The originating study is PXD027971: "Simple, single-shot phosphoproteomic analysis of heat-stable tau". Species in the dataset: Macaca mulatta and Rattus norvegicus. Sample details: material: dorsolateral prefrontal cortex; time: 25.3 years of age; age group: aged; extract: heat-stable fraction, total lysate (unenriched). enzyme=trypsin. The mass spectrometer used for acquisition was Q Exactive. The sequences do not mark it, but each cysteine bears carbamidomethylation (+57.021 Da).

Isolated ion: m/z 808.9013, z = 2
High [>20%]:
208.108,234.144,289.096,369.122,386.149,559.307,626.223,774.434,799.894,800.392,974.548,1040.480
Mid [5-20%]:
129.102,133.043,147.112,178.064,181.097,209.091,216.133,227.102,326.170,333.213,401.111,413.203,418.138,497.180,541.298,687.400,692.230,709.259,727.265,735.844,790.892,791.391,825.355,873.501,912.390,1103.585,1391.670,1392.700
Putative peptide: QPCQETVSKPEVSK
Posterior probability: 99%
Alternative assignments: none
PTMs: only the fixed ones | Formula: C67H113N19O25S | Theoretical neutral mass: 1615.7876 Da | Precursor mass error: +0.3 ppm | Share of listed intensity explained: 90% | Backbone bonds with an ion: 11 of 13
What each peak is: y1-H2O 129.10, C(cam) immonium 133.04, y1 147.11, b2-H2O 208.11, b2-NH3 209.09, y2-H2O 216.13, internal-PE 227.10, y2 234.14, internal-CQ 289.10, internal-PEV 326.17, y3 333.21, b3-NH3 369.12, b3 386.15, internal-PEVS 413.20, internal-CQE 418.14, b4-NH3 497.18, y5-H2O 541.30, y5 559.31, b5-NH3 626.22, y6 687.40, b6-NH3 727.27, b13++ 735.84, y7 774.43, parent-H2O++ 799.89, parent-NH3++ 800.39, b7-H2O 825.36, y8 873.50, b8-H2O 912.39, y9 974.55, b9-H2O 1040.48, y10 1103.59, y12 1391.67